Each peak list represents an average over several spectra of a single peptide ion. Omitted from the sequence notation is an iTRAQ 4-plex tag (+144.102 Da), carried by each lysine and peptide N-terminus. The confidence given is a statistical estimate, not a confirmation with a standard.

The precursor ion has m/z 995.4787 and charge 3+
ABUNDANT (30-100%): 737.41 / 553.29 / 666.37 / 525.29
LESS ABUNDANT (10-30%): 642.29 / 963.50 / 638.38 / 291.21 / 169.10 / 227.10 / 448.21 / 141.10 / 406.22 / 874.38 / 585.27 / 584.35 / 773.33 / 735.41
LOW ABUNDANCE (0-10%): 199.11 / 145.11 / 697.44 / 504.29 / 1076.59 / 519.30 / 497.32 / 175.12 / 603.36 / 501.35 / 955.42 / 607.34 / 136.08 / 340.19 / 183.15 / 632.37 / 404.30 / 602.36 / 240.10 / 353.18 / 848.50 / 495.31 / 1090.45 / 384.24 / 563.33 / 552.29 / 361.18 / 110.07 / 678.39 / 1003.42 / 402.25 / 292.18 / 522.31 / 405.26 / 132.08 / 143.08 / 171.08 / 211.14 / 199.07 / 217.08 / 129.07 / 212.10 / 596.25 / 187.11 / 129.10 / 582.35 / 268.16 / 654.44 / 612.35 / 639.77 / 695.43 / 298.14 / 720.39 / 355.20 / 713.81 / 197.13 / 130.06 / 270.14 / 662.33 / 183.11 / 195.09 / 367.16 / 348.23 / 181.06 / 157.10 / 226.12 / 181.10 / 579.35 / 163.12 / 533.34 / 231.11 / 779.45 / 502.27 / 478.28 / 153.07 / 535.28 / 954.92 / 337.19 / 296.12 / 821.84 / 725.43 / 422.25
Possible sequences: {"FNFLAPELPAVSEFSTSETMGHSADR": "high"}
Bonds covered: 18 of 25
Order not shown by the fragments: P6-E7, P9-F14, A24-D25
Ion assignments:
175.12	y(1)+
361.18	y(3)+
181.10	y(3)++
448.21	y(4)+
585.27	y(5)+
642.29	y(6)+
773.33	y(7)+
874.38	y(8)+
1003.42	y(9)+
1090.45	y(10)+
596.25	y(11)++
639.77	y(12)++
954.92	y(18)++
292.18	b(1)+
406.22	b(2)+
553.29	b(3)+
666.37	b(4)+
737.41	b(5)+
963.50	b(7)+
1076.59	b(8)+
535.28	b(3)-H2O+
720.39	b(5)-NH3+
525.29	a(3)+
638.38	a(4)+
141.10	internal AP-CO
169.10	internal AP
183.15	internal LP-CO
187.11	internal VS
195.09	internal GH
199.07	internal SE-H2O
199.11	internal PE-CO
211.14	internal LP
217.08	internal SE
227.10	internal PE
268.16	internal PAV
298.14	internal APE
340.19	internal PEL
355.20	internal PAVS
607.34	internal PELPAV
110.07	imm. H
145.11	cleaved tag

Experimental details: The material is from Plasmodium falciparum. Fragmentation was done with HCD.